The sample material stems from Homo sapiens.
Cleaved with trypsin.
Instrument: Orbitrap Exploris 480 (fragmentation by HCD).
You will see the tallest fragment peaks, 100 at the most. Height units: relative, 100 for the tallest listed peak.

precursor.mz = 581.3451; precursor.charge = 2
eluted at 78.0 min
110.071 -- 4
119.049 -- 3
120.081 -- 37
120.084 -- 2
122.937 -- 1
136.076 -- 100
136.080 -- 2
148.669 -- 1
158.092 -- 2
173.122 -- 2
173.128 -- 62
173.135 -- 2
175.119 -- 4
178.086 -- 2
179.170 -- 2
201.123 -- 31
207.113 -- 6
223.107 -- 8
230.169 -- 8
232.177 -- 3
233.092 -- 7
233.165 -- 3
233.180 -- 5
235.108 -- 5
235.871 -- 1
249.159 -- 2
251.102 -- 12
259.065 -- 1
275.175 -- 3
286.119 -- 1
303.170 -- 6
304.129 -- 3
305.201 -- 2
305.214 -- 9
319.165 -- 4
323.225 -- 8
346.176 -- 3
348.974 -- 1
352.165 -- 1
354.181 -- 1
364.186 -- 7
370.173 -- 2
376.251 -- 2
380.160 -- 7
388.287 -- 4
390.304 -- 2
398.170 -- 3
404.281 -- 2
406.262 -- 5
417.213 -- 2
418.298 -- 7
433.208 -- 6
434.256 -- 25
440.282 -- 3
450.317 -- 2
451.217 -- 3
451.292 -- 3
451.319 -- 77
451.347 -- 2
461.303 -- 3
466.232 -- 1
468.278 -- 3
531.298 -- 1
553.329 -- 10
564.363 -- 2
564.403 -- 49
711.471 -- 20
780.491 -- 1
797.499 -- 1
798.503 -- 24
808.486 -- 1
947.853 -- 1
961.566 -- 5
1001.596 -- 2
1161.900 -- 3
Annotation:
* 120.081 = imm F
* 136.076 = imm Y
* 173.128 = a2
* 201.123 = b2
* 207.113 = int. SF-28
* 223.107 = int. YS-28
* 233.092 = int. YS-18
* 235.108 = int. SF
* 251.102 = int. YS
* 305.214 = tag ion
* 346.176 = b3-18
* 364.186 = b3
* 380.160 = int. YSF-18
* 398.170 = int. YSF
* 433.208 = b4-18
* 451.217 = b4
* 451.319 = y1
* 564.403 = y2
* 711.471 = y3
* 780.491 = y4-18
* 798.503 = y4
* 961.566 = y5
Putative IDs: {"SLYSFIK[TMTpro]": "confident"}
Formula: C50[13C]7H89N9[15N]2O14; Theoretical neutral mass: 1160.6766 Da; Bond coverage: 5 of 6; Source protein: Annexin A4 (ANXA4, P09525); Location: 294-300; Organism: Homo sapiens